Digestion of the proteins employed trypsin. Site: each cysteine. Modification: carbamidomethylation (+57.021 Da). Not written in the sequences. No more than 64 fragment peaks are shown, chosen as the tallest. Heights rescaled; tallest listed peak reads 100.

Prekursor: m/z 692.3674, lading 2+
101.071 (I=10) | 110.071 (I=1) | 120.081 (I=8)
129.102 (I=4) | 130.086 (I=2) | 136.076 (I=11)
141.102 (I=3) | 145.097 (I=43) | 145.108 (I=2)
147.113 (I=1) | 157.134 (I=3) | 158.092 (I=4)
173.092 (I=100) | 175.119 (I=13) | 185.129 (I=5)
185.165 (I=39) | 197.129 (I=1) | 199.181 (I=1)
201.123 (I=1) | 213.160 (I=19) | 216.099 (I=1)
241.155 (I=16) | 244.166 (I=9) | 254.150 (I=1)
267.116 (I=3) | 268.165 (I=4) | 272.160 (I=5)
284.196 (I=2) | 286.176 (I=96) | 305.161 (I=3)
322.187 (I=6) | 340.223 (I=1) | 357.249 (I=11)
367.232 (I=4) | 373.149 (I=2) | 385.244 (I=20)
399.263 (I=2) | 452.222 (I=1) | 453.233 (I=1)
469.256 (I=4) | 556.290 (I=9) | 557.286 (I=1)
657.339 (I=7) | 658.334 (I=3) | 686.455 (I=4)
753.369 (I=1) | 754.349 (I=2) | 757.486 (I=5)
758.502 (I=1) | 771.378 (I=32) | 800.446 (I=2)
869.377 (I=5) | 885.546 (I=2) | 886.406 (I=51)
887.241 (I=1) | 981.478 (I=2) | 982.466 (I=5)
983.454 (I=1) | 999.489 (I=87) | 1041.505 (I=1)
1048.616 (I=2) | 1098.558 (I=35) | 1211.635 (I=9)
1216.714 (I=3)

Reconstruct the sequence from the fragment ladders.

For precursor m/z 692.3674 and charge 2+: neutral mass 1382.720 Da.

y ladder, starting at 19.018 for water plus a proton, read from the C-terminus:
y1 175.119: +156.101 = R
y2 322.187: +147.068 = F
y3 469.256: +147.069 = F
y4 556.290: +87.034 = S
y5 657.339: +101.049 = T
y6 771.378: +114.039 = N
y7 886.406: +115.028 = D
y8 999.489: +113.083 = L/I
y9 1098.558: +99.069 = V
y10 1211.635: +113.077 = L/I
Step from the final y ion to the whole peptide (MH+): 172.09 = a gap that may be A + T (this step gives no order)

b series (read from the N-terminus; start 1.007, a proton):
b2 173.092: +172.085 = a gap that may be A + T (this step gives no order)
b3 286.176: +113.084 = L/I
b4 385.244: +99.068 = V

What the steps support is <172.085>LVLDNTSFFR; they leave the rest open. Each L may be isoleucine.

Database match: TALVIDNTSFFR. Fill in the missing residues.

Gap 172.085 -> TA (172.085)
Calculated mass 1382.719 Da; observed 1382.720 Da.

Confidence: confident, 99%
Identified fragments:
120.081 → F immonium
145.097 → a(2)
157.134 → int. AL-28
158.092 → y(1)-17
173.092 → b(2)
175.119 → y(1)
185.129 → int. AL
185.165 → int. LV-28
213.160 → int. LV
216.099 → int. NT
268.165 → b(3)-18
284.196 → int. ALV
286.176 → b(3)
305.161 → y(2)-17
322.187 → y(2)
357.249 → a(4)
367.232 → b(4)-18
385.244 → b(4)
469.256 → y(3)
556.290 → y(4)
657.339 → y(5)
753.369 → y(6)-18
754.349 → y(6)-17
771.378 → y(6)
869.377 → y(7)-17
886.406 → y(7)
981.478 → y(8)-18
982.466 → y(8)-17
999.489 → y(8)
1098.558 → y(9)
1211.635 → y(10)